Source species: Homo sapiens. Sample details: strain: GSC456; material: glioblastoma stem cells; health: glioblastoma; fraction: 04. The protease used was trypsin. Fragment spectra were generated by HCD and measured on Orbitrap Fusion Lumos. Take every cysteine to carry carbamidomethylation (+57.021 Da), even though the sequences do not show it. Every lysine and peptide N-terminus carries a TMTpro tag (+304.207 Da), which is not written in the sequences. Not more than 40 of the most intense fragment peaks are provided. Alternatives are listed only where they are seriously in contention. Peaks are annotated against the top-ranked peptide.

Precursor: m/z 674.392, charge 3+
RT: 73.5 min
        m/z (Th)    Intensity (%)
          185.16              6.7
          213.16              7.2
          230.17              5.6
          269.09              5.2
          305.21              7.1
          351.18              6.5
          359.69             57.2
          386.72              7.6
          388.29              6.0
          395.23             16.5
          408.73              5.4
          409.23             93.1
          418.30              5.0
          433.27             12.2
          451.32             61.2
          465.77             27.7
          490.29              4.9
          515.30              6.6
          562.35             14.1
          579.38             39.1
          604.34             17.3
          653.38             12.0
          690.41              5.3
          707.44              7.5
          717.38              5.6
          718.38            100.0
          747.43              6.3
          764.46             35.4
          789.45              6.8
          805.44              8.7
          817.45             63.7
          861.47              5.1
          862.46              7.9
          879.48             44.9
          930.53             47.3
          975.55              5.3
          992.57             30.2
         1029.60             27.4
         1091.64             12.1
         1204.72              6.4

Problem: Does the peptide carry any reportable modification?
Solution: Nope.

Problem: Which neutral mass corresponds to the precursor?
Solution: By the relation M = (m/z − 1.00728) × 3, M is 2020.154 Da.

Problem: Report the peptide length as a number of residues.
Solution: A total of 14 residues.

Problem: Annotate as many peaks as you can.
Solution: 451.32 -> y1 +K, 579.38 -> y2 +Q, 707.44 -> y3 +Q, 764.46 -> y4 +G, 879.48 -> y5 +D, 992.57 -> y6 +I, 1091.64 -> y7 +V, 1204.72 -> y8 +L, 433.27 -> b2 +GA, 490.29 -> b3 +G, 604.34 -> b4 +N, 718.38 -> b5 +N, 817.45 -> b6 +V, 930.53 -> b7 +L, 1029.60 -> b8 +V, 562.35 -> y2-NH3, 690.41 -> y3-NH3, 747.43 -> y4-NH3, 861.47 -> y5-H2O, 862.46 -> y5-NH3, 975.55 -> y6-NH3, 789.45 -> a6, 185.16 -> int. VL-CO, 213.16 -> int. VL, 305.21 -> whole tag

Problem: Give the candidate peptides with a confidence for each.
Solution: GAGNNVLVIDGQQK (99%)

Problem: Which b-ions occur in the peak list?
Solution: b2, b3, b4, b5, b6, b7 and b8.